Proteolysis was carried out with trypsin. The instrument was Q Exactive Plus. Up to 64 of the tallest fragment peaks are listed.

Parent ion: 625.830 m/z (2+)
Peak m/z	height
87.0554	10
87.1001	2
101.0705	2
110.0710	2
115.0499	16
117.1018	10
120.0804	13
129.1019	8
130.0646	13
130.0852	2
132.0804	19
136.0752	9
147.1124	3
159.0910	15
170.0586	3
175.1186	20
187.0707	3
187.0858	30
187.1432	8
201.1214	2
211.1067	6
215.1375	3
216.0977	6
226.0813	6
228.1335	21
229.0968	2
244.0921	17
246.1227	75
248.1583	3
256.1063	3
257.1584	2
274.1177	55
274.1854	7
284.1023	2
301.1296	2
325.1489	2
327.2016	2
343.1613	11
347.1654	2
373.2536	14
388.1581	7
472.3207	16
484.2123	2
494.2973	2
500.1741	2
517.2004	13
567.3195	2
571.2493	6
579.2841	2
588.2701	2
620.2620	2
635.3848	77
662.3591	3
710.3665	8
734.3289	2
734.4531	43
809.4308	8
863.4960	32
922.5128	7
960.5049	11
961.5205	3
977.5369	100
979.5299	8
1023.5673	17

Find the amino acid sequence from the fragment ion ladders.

The 2+ precursor ion, m/z 625.830, has neutral mass 1249.645 Da.

y ladder, read from the C-terminal end, beginning with water plus a proton (19.018):
y1 175.1186: +156.1008 = R
y2 274.1854: +99.0668 = V
y3 373.2536: +99.0682 = V
y4 472.3207: +99.0671 = V
y5 635.3848: +163.0641 = Y
y6 734.4531: +99.0683 = V
y7 863.4960: +129.0429 = E
y8 977.5369: +114.0409 = N
Last y -> MH+ (whole peptide): 273.12 = a gap that could be C(+57.02) + L/I, or S + W

b ions read from the N-terminal end; the starting point is a proton (1.007):
b2 274.1177: +273.1104 = a gap that could be C(+57.02) + L/I, or S + W
b3 388.1581: +114.0404 = N
b4 517.2004: +129.0423 = E

Reading, N- to C-terminus: {273.1104}NEVYVVVR (unresolved stretches are given as masses).

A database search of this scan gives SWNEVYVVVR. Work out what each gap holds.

273.1104 = SW (calculated 273.111)
Its calculated mass is 1249.646 Da, and the precursor gives 1249.645.

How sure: 0.99
Identified fragments:
- 175.1186: y1
- 274.1854: y2
- 373.2536: y3
- 472.3207: y4
- 635.3848: y5
- 734.4531: y6
- 863.4960: y7
- 977.5369: y8
- 274.1177: b2
- 388.1581: b3
- 517.2004: b4
- 257.1584: y2-NH3
- 960.5049: y8-NH3
- 256.1063: b2-H2O
- 500.1741: b4-NH3
- 246.1227: a2
- 216.0977: int(NE-CO)
- 226.0813: int(NE-H2O)
- 244.0921: int(NE)
- 301.1296: int(WN)
- 325.1489: int(NEV-H2O)
- 343.1613: int(NEV)
- 87.0554: immonium N
- 136.0752: immonium Y
- 159.0910: immonium W